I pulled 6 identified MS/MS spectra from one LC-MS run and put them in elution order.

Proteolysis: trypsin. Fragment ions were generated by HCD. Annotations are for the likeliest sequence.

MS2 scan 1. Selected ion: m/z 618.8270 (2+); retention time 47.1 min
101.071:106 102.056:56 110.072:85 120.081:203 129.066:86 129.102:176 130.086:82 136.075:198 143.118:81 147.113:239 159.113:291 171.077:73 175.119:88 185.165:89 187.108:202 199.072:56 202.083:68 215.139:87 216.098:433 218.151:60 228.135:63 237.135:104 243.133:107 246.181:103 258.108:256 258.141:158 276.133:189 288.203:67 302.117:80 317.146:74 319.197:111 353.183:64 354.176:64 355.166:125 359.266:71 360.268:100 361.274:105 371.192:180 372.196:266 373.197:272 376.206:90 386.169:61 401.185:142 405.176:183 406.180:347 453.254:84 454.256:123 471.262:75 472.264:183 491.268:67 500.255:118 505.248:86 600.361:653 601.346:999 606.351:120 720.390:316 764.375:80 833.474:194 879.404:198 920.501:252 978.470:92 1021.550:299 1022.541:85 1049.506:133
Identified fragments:
147.113: y1 +K
218.151: y2 +A
319.197: y3 +T
606.351: y6 +SSL
720.390: y7 +N
833.474: y8 +L
920.501: y9 +S
1021.550: y10 +T
216.098: b2 +TN
317.146: b3 +T
129.102: y1-H2O
130.086: y1-NH3
199.072: b2-NH3
386.169: b4-H2O
Putative peptide: TNTSLNSSLTAK
Confidence in the match: 0.99
Next best: nothing close
Cleavages seen: 8 of 11; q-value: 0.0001; Stretches of unproven order: T1-N2, S7-L9

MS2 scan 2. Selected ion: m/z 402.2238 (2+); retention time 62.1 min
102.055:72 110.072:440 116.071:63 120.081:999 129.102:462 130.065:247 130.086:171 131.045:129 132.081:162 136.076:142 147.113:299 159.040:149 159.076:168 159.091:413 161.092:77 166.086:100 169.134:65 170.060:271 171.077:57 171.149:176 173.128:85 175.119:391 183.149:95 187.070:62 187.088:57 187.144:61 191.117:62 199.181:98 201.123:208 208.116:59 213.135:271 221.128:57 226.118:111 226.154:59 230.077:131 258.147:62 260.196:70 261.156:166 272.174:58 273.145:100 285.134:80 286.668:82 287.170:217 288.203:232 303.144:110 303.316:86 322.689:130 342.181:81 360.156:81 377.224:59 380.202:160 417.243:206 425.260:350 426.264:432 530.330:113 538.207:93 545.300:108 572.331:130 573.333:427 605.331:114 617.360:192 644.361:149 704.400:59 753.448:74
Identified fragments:
147.113: y1 +K
261.156: y2 +N
417.243: y4 +GV
530.330: y5 +I
617.360: y6 +S
129.102: y1-H2O
130.086: y1-NH3
159.091: Imm-W
Putative peptide: WSIGVNK
Confidence in the match: 0.90
Next best: nothing close
Cleavages seen: 5 of 6; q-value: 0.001; Stretches of unproven order: G4-V5

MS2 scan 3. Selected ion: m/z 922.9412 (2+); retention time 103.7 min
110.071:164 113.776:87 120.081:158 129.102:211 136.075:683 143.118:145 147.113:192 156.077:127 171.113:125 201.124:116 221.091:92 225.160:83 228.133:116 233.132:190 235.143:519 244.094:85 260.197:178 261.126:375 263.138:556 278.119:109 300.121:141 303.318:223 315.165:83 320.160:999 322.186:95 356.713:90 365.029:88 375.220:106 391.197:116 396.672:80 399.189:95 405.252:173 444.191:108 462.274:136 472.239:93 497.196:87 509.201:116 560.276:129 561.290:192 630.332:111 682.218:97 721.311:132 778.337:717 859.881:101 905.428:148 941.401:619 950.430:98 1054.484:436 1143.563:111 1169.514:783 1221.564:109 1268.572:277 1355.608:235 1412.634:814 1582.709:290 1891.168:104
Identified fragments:
147.113: y1 +K
260.197: y2 +L
375.220: y3 +D
561.290: y5 +GE
721.311: y6 +C[Carbamidomethyl]
778.337: y7 +G
941.401: y8 +Y
1054.484: y9 +L
1169.514: y10 +D
1268.572: y11 +V
1355.608: y12 +S
1412.634: y13 +G
263.138: b2 +VY
320.160: b3 +G
129.102: y1-H2O
235.143: a2
143.118: int(GL-CO)
171.113: int(GL)
221.091: int(YG)
228.133: int(GLG)
315.165: int(GLGS)
391.197: int(YGLG)
136.075: Imm-Y
Putative peptide: VYGLGSVDLYGC[Carbamidomethyl]GEDLK
Confidence in the match: 0.99
Next best: nothing close
Cleavages seen: 14 of 16; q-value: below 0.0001; Stretches of unproven order: V1-Y2, G13-E14

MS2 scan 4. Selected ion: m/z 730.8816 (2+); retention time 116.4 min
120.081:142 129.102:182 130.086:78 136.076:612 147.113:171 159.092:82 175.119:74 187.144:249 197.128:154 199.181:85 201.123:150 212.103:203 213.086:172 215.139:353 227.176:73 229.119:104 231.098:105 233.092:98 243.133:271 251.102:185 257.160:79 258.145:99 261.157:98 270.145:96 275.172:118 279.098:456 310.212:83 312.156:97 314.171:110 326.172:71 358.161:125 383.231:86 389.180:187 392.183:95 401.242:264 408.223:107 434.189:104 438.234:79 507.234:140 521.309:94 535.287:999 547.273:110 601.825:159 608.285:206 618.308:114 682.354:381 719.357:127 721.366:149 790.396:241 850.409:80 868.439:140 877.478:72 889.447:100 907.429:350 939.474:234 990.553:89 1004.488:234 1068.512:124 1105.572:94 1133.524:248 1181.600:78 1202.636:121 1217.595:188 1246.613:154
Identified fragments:
147.113: y1 +K
434.189: y4 +GDD
547.273: y5 +L
618.308: y6 +A
719.357: y7 +T
790.396: y8 +A
1004.488: y10 +DV
1133.524: y11 +E
1246.613: y12 +L
215.139: b2 +IT
129.102: y1-H2O
130.086: y1-NH3
197.128: b2-H2O
310.212: b3-H2O
1181.600: b12-H2O
187.144: a2
358.161: int(LED)
Putative peptide: ITLEDVATALGDDK
Confidence in the match: 0.99
Next best: nothing close
Cleavages seen: 9 of 13; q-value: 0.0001; Stretches of unproven order: I1-T2, D5-V6, G11-D13
Probable second peptide in the scan: YDLEAWFPYQK/2 at m/z 730.35, with y2 275.172, b2 279.098, b3 392.183, y3 438.234, y4 535.287, y5 682.354, y6 868.439, y7 939.474, y8 1068.512

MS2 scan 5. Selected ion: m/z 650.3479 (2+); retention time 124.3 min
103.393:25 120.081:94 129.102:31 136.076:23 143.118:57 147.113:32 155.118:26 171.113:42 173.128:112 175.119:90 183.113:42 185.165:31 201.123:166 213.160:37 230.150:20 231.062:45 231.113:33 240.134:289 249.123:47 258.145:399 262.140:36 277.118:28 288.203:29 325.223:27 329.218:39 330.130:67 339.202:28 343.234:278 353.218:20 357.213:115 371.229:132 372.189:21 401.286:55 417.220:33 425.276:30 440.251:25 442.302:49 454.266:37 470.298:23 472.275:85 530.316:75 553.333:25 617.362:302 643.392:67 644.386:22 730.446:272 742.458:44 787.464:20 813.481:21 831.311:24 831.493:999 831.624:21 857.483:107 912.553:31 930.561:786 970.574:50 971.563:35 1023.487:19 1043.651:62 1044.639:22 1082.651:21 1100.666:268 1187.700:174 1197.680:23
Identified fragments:
175.119: y1 +R
417.220: y3 +NQ
643.392: y5 +IL
742.458: y6 +V
857.483: y7 +D
970.574: y8 +L
231.062: b2 +DD
330.130: b3 +V
Putative peptide: DDVLDVILNQR
Confidence in the match: 0.90
Next best: nothing close
Cleavages seen: 7 of 10; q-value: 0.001; Stretches of unproven order: N9-Q10

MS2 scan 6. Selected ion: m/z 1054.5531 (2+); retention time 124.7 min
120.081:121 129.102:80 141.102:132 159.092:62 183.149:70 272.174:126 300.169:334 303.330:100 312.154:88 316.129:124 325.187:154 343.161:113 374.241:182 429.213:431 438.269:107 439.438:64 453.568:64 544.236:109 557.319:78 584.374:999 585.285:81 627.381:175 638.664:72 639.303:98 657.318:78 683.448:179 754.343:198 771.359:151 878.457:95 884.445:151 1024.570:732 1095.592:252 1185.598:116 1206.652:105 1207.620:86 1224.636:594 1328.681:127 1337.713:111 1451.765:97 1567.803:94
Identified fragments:
374.241: y3 +NIK
584.374: y5 +PI
683.448: y6 +V
1024.570: y9 +PED
1095.592: y10 +A
1224.636: y11 +E
1337.713: y12 +I
1451.765: y13 +N
300.169: b2 +IW
429.213: b3 +E
657.318: b5 +LD
771.359: b6 +N
884.445: b7 +I
129.102: y1-H2O
1206.652: y11-H2O
1207.620: y11-NH3
639.303: b5-H2O
754.343: b6-NH3
272.174: a2
312.154: int(DVP)
316.129: int(WE)
325.187: int(PIN)
343.161: int(LDN)
438.269: int(PINI)
544.236: int(WELD)
159.092: Imm-W
Putative peptide: IWELDNIEAPEDVPINIK
Confidence in the match: 0.99
Next best: nothing close
Cleavages seen: 10 of 17; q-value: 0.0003; Stretches of unproven order: I1-W2, L4-D5, P10-D12, P14-I15, N16-K18